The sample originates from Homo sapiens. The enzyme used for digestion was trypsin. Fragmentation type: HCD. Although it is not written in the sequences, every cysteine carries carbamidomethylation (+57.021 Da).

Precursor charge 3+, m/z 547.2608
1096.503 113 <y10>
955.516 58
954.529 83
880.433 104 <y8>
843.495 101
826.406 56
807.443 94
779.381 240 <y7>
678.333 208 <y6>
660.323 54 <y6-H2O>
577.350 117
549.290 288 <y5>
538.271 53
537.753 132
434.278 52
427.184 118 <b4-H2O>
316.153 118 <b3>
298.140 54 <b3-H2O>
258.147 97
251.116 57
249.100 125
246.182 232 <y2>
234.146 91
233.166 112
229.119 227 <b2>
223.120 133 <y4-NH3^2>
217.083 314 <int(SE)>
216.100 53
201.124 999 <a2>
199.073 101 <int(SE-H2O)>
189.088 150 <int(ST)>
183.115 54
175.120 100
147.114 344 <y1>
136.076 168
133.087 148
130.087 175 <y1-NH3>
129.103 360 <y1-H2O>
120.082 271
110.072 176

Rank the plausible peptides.
DLSEVSETTESTDVK
Confidence in the match: confident

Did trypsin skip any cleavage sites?
Count: 0.